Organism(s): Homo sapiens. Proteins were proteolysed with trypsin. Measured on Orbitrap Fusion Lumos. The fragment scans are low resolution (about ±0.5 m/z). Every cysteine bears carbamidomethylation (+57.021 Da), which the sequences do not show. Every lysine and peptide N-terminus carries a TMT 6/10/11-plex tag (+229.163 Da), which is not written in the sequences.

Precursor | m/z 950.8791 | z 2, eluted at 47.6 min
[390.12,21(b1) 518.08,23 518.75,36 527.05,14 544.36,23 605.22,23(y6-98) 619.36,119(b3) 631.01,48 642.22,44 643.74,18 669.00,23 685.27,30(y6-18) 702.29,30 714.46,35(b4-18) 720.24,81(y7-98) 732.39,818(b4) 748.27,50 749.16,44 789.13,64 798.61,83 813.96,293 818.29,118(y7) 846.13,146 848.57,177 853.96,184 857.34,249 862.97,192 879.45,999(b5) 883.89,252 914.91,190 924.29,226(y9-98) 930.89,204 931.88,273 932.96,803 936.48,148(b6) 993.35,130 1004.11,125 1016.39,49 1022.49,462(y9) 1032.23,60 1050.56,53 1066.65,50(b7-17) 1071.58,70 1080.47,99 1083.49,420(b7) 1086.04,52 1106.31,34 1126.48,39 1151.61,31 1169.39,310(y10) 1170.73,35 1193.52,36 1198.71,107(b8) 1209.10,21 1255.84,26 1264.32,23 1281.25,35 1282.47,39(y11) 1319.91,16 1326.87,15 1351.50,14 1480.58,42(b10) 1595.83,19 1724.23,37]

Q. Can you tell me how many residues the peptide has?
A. A total of 14 residues.

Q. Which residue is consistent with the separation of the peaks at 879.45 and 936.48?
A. The gap equals 57.03 and corresponds to glycine (G), which has a residue mass of 57.02.

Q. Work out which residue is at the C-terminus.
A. The residue is alanine (A).

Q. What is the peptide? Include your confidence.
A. CQTLFGFDS(+79.97)DDESA
ID confidence: confident, 99%

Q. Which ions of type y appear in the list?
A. y7, y9, y10 and y11.

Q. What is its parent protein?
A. Zinc finger protein 654 (ZNF654, Q8IZM8), residues 1115 to 1128.

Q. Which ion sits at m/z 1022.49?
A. The peak at m/z 1022.49 belongs to y9, i.e. the last 9 residues (GFDSDDESA), charge 1+.

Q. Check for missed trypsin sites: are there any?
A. The peptide contains none.